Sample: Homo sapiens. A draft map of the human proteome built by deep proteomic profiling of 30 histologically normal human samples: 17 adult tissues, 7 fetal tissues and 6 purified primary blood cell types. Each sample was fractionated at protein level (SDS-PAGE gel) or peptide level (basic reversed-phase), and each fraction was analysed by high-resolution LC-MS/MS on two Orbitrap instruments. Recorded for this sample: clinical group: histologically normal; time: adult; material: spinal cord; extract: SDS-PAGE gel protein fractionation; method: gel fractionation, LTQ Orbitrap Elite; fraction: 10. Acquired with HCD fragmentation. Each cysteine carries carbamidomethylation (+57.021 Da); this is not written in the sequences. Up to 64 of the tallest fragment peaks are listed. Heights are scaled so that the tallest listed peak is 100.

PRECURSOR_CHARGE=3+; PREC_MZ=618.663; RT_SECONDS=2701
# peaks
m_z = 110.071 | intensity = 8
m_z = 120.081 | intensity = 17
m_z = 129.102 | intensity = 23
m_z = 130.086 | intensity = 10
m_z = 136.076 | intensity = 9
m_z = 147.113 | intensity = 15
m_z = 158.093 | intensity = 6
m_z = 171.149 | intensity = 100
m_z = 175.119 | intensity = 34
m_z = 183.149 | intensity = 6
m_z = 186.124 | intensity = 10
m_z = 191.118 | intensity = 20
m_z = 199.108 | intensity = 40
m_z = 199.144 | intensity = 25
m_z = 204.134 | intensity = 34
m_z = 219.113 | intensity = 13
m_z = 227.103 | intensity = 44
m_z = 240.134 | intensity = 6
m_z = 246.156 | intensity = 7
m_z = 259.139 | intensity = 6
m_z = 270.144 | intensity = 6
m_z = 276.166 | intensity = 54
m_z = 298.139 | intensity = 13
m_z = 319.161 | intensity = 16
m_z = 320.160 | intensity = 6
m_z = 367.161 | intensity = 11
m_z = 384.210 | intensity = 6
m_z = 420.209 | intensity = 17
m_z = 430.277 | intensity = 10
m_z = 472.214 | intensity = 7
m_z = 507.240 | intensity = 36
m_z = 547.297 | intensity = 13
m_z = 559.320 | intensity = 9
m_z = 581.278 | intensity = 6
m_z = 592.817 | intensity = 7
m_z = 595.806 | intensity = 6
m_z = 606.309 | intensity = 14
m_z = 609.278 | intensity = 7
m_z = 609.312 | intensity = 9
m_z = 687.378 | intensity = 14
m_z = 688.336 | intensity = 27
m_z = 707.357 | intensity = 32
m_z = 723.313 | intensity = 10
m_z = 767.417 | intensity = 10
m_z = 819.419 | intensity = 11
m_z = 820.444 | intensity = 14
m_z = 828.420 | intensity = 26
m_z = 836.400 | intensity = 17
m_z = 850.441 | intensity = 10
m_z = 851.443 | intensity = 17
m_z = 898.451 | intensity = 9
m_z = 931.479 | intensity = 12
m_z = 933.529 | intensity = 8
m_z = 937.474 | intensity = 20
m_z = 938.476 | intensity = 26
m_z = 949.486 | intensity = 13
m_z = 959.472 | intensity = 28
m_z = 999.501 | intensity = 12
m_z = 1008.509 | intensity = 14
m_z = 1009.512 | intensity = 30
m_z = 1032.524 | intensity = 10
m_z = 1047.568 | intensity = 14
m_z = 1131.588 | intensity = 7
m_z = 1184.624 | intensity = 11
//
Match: VVGTQNAHNLITVSTDGK, 99%
Calculated mass: 1852.9643 Da; Intensity explained: 40%; Protein: Cytoplasmic dynein 1 intermediate chain 1 (DYNC1I1, O14576); Position in protein: 397-414; Protein's organism: Homo sapiens; Neutral mass: 1852.967 Da; Stretches of unproven order: G3-A7
Ion assignments: 110.071 is H immonium, 129.102 is y1-18, 130.086 is y1-17, 147.113 is y1, 171.149 is a2, 186.124 is y2-18, 199.144 is b2, 204.134 is y2, 319.161 is y3, 420.209 is y4, 507.240 is y5, 592.817 is y11^2+, 606.309 is y6, 707.357 is y7, 819.419 is y16-18^2+, 820.444 is y8, 828.420 is y16^2+, 933.529 is y9, 1047.568 is y10, 1184.624 is y11